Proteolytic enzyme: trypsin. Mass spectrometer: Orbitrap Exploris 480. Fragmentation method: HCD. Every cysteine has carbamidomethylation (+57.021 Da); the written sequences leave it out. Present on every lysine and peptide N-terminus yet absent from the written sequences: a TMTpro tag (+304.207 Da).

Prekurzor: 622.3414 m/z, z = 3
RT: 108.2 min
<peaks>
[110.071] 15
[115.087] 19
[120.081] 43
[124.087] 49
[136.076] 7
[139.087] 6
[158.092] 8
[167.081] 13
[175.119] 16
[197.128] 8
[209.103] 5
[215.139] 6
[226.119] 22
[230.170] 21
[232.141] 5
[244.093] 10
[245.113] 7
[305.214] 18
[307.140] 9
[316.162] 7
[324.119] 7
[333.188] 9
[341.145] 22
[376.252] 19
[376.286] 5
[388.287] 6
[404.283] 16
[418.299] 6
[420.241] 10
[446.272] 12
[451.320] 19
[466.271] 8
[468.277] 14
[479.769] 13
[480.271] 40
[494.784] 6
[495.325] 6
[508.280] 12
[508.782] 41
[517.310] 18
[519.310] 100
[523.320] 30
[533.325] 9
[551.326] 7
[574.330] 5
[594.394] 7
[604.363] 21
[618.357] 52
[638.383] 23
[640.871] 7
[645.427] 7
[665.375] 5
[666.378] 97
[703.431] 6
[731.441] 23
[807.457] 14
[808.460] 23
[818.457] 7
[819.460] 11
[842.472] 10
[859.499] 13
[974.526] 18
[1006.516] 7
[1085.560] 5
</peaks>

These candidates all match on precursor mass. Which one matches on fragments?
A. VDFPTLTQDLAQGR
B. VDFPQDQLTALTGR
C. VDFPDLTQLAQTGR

Best fit: B
Matched b and y ion counts: 5 for A, 13 for B and 6 for C.

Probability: 0.99
Fragment assignments:
519.31	b2
666.38	b3
618.36	y6
120.08	imm. F
731.44	y7
638.38	a3
226.12	int PQ
341.15	int PQD
517.31	y5
305.21	whole tag
974.53	y9
404.28	b1
175.12	y1
859.50	y8
446.27	y4
842.47	y8-NH3
244.09	int QD
333.19	y3
158.09	y1-NH3
197.13	int LT-H2O
316.16	y3-NH3
1006.52	b6
215.14	int LT
232.14	y2
376.29	a1
1085.56	y10-NH3